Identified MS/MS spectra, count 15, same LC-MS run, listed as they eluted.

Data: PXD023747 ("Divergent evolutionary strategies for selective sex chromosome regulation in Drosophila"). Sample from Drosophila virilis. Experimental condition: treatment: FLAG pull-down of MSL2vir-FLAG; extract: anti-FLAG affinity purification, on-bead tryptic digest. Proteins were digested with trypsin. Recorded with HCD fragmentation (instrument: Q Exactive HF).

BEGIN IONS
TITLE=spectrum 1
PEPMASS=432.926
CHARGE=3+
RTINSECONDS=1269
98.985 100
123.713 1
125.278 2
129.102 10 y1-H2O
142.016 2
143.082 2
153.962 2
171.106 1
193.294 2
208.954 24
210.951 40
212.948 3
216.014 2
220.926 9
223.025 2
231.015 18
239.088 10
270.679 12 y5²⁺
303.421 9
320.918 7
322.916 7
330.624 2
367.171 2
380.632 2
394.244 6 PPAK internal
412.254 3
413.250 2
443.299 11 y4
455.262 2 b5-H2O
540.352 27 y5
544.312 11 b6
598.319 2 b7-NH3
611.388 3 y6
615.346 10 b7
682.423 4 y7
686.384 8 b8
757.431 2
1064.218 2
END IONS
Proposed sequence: KAATTAAAAPPAKK
Estimated confidence: 90%
Runners-up: none found
Protein match: Large ribosomal subunit protein eL22 (Dvir\GJ14723, B4MER5); Order not fixed by the main ion series: K1-A6, P11-K14

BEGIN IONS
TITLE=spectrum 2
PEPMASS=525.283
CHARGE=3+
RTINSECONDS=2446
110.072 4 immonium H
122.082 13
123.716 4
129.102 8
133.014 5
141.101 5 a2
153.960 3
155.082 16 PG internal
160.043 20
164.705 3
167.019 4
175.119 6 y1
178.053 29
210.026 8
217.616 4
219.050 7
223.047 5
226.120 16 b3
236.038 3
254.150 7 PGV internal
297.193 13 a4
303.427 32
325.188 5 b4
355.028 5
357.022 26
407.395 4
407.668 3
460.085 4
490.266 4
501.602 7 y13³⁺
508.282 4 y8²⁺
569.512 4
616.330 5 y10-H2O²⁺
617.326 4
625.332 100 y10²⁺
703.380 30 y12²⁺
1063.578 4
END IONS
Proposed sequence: APGVPHSHTRPYVR
Estimated confidence: 90%
Runners-up: none found
Protein match: Large ribosomal subunit protein eL18 (Dvir\GJ13360, B4LI71); Order not fixed by the main ion series: P5-H6, S7-V13

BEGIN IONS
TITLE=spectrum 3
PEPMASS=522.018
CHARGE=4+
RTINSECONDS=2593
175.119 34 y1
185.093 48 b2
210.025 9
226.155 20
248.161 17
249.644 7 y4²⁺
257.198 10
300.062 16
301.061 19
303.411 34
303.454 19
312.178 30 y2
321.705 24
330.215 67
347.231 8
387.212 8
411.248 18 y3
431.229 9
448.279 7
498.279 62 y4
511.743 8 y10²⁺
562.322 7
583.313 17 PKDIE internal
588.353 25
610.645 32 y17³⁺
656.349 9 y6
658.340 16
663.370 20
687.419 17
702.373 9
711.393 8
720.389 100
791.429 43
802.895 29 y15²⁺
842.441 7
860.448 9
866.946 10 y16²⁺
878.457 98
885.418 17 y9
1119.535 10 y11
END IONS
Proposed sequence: (+42.01)-AAAPKDIEKPHGGDSASVHR
Estimated confidence: 99%
Runners-up: none found
Protein match: Small ribosomal subunit protein uS10 (Dvir\GJ24272, B4LWK1); Order not fixed by the main ion series: A1-A2, D6-K9, G12-D14, S15-A16

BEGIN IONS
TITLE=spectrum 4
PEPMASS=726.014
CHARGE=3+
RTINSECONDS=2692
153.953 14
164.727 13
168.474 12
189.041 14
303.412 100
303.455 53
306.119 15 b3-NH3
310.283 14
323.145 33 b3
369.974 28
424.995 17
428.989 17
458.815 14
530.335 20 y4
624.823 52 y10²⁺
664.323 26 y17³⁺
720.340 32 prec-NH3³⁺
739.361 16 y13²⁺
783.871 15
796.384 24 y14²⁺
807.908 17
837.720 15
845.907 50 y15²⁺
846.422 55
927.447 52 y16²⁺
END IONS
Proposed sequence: ANHYVNGGDFGNREDKINR
Estimated confidence: 90%
Runners-up: none found
Protein match: Large ribosomal subunit protein uL30 (Dvir\GJ17944, B4M9C2); Order not fixed by the main ion series: A1-N2, G7-D9, F10-D15, K16-R19

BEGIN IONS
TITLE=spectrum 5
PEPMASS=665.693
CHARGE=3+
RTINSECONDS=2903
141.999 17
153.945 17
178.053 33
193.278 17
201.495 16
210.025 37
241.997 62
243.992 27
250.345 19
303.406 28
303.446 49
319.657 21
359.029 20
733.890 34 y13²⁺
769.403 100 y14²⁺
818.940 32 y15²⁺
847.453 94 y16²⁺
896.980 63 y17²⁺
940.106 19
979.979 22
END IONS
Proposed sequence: TTVGVASATAPHERELVTR
Estimated confidence: 90%
Runners-up: none found
Protein match: Uncharacterized protein (Dvir\GJ18279, B4M9A7); Order not fixed by the main ion series: S7-R19

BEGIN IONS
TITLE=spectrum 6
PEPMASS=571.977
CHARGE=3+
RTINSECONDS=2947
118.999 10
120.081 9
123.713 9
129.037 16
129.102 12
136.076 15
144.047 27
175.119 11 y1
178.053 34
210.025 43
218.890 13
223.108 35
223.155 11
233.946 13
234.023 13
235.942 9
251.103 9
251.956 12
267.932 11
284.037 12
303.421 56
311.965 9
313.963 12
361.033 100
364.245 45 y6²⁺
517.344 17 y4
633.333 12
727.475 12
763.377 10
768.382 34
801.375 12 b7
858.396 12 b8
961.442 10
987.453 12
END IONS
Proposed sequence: TAERDIDGEPLKTLR
Estimated confidence: 90%
Runners-up: none found
Protein match: MOSC domain-containing protein (Dvir\GJ21855, B4LNG0); Order not fixed by the main ion series: T1-D7, P10-L11, K12-L14

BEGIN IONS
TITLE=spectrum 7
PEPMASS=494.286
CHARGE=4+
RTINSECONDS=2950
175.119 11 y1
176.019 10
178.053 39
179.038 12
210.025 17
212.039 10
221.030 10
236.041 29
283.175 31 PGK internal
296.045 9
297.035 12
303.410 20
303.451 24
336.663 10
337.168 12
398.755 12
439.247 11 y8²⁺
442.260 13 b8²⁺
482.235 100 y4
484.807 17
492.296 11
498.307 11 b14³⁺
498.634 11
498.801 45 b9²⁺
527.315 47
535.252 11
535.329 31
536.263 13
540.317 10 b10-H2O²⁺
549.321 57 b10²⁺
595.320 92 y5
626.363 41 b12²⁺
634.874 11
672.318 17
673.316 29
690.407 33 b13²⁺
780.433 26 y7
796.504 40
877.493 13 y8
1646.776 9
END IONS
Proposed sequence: RSIRPTATLTPGKLGSYR
Estimated confidence: 90%
Runners-up: none found
Protein match: Uncharacterized protein, isoform A (Dvir\GJ14541, B4MC03); Order not fixed by the main ion series: R1-T8, G15-Y17

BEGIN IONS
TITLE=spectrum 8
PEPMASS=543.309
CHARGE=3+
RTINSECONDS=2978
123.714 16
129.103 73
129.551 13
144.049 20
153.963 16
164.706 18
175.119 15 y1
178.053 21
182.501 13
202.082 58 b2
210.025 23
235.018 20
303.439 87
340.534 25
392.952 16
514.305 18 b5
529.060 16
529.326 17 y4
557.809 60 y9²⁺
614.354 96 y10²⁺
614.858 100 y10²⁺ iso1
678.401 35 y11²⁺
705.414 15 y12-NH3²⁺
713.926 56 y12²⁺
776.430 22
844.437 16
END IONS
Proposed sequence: SNAKINNLMLPTRR
Estimated confidence: 90%
Runners-up: none found
Protein match: Uncharacterized protein, isoform A (Dvir\GJ16208, B4MDB1); Order not fixed by the main ion series: S1-N2, N6-L10, P11-R13

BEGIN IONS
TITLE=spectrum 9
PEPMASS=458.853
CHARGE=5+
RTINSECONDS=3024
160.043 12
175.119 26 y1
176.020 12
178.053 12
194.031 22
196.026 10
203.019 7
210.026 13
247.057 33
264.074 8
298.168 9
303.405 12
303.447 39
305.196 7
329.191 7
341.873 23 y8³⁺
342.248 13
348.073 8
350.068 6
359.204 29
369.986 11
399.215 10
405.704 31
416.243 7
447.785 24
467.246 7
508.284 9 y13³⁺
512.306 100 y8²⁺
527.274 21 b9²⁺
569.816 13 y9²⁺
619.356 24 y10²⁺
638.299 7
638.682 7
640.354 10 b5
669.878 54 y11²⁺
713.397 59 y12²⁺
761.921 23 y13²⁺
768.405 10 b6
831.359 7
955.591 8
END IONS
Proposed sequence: IQRNQQPSTVDLRLEHLSR
Estimated confidence: 90%
Runners-up: none found
Protein match: Uncharacterized protein (Dvir\GJ10887, B4M473); Order not fixed by the main ion series: I1-Q5, L12-S18

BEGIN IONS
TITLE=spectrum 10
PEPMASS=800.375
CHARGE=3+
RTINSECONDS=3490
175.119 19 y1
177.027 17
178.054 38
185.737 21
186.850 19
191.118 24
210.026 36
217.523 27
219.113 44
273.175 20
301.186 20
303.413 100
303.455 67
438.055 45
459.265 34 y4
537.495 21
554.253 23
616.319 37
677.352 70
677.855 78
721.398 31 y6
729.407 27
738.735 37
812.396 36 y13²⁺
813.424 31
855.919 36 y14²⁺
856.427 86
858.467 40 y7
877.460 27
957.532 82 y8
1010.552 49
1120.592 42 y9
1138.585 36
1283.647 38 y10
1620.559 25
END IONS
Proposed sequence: VTDNC(+57.02)VSPNEYYVHYVGLNR
Estimated confidence: 90%
Runners-up: none found
Protein match: Histone acetyltransferase (Dvir\GJ16786, B4M8C2); Order not fixed by the main ion series: V1-V6, P8-E10, Y15-V16, G17-N19

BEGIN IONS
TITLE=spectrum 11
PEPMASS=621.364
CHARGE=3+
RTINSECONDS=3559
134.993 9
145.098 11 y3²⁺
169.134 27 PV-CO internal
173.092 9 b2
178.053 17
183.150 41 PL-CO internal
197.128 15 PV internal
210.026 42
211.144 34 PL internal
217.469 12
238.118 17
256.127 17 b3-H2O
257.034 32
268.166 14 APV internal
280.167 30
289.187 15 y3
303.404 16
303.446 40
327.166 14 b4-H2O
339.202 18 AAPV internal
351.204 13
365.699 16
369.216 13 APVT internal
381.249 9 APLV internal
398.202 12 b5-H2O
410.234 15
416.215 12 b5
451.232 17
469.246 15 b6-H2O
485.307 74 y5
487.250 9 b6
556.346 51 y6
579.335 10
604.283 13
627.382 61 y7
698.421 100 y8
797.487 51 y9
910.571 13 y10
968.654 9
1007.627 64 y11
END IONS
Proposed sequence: ATTAAAPVTAPLVAAAPVAAK
Estimated confidence: 99%
Runners-up: none found
Order not fixed by the main ion series: A1-T2, T3-A5, P7-A10, P17-V18, A19-K21

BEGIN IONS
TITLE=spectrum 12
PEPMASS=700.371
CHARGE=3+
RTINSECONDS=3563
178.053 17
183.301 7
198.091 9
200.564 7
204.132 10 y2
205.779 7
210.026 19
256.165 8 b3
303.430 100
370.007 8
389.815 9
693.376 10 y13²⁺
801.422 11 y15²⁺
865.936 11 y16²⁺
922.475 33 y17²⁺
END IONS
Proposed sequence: AAILESEGVREAEINIAEGK
Estimated confidence: 90%
Runners-up: none found
Protein match: Band 7 domain-containing protein (Dvir\GJ21888, B4LP02); Order not fixed by the main ion series: A1-I3, S6-E7, G8-E18, G19-K20

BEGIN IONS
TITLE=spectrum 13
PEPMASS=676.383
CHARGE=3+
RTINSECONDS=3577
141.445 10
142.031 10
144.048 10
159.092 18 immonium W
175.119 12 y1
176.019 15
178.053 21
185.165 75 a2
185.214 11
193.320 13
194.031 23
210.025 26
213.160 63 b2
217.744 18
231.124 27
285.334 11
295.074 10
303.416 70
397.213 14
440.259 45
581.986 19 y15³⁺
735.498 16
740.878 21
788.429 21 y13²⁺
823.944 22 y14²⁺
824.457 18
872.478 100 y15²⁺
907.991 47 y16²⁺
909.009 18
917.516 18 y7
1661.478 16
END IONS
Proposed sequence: VLAPADLNSTKLSKDLWR
Estimated confidence: 90%
Runners-up: none found
Protein match: CAF17 C-terminal domain-containing protein (Dvir\GJ23197, B4M005); Order not fixed by the main ion series: V1-L2, D6-K11, L12-W17

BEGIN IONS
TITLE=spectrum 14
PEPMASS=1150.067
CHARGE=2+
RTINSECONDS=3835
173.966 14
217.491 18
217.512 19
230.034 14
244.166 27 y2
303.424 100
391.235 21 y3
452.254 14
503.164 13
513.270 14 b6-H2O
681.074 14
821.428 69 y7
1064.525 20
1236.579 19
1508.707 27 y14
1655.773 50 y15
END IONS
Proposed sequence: AVATTSIFGNTTANEPTTMFPK
Estimated confidence: 90%
Runners-up: none found
Protein match: RanBD1 domain-containing protein (Dvir\GJ22132, B4LJM3); Order not fixed by the main ion series: A1-I7, G9-E15, P16-M19, P21-K22

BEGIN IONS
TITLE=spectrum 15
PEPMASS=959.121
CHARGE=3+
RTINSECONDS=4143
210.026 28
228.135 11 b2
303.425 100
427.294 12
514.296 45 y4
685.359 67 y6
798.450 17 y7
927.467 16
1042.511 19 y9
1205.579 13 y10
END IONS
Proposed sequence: LNPLSYGYNVYEEQYDELGNPIER
Estimated confidence: 90%
Runners-up: none found
Protein match: U4/U6.U5 tri-snRNP-associated protein 1 (Dvir\GJ17470, B4LQI3); Order not fixed by the main ion series: L1-N2, P3-Q14, D16-E17, G19-N20, P21-R24